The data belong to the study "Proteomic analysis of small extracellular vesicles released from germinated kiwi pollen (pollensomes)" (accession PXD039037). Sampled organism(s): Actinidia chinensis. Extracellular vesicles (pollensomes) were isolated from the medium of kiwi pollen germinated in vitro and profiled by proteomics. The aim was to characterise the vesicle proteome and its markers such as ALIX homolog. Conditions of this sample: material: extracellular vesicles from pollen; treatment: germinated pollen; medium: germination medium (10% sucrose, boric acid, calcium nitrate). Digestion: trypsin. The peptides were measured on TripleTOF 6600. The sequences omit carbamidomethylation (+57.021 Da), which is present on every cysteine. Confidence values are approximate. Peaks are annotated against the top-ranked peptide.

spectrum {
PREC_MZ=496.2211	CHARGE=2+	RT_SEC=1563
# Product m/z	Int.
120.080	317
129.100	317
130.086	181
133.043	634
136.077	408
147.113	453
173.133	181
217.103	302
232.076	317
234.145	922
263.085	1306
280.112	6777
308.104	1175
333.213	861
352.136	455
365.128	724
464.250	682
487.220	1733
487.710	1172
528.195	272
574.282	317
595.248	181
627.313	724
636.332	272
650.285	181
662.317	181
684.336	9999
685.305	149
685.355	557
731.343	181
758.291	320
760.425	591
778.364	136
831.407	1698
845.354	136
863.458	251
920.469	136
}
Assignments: 120.080: F immonium, 130.086: y1-NH3, 133.043: a1, 136.077: Y immonium, 147.113: y1, 234.145: y2, 280.112: a2, 308.104: b2, 333.213: y3, 365.128: b3, 464.250: y4, 487.220: precursor-H2O++, 487.710: precursor-NH3++, 528.195: b4, 627.313: y5, 684.336: y6, 758.291: b6, 831.407: y7
Call: CFGYMVSK (confidence 99%)
Elemental formula: C44H66N10O12S2; Calculated monoisotopic mass: 990.4303 Da; Precursor error: -2.7 ppm; Backbone bonds with an ion: 7 of 7; Order not fixed by the main ion series: none